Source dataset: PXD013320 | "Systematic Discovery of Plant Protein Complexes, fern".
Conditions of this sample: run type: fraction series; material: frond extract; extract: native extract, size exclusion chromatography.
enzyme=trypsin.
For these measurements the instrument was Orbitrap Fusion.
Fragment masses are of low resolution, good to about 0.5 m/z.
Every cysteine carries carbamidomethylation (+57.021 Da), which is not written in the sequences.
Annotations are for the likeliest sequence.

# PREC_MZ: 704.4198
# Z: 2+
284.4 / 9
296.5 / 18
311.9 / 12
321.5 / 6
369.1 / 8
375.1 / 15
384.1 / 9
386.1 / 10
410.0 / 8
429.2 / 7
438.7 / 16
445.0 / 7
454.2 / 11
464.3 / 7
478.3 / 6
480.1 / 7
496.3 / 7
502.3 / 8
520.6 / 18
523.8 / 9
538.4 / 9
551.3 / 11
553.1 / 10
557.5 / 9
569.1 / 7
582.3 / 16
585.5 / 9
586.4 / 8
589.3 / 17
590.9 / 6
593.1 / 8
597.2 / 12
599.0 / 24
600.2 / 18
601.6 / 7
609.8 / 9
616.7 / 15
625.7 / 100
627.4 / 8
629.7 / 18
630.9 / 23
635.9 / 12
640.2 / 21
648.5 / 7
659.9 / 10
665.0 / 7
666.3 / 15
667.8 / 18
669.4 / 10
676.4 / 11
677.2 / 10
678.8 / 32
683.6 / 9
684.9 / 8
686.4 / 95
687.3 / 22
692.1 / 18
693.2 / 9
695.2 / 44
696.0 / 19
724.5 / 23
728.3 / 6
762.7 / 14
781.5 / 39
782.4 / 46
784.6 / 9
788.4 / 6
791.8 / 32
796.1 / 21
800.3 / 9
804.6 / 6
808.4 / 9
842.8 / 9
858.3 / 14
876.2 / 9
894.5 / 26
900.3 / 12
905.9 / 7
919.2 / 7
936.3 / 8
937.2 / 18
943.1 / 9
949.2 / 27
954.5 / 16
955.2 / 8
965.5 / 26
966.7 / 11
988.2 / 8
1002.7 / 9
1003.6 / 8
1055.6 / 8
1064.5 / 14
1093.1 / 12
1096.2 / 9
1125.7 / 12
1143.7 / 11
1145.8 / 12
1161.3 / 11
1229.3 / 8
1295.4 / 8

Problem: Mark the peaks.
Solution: 454.2 y4; 724.5 y7; 781.5 y8; 894.5 y9; 965.5 y10; 640.2 y13++; 627.4 b6; 954.5 b10; 496.3 b5-H2O; 666.3 b7-H2O; 695.2 p-H2O++; 966.7 y10 isotope

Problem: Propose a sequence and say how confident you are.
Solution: ETVLALGGGRPPLK, near certain

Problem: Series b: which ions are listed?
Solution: b6 and b10.

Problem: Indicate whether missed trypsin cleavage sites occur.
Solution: Count: 0.

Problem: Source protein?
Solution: oligopeptidase A (KP509_12G069900, A0A8T2TK49), residues 771 to 784.

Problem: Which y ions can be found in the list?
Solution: y4, y7, y8, y9, y10 and y13.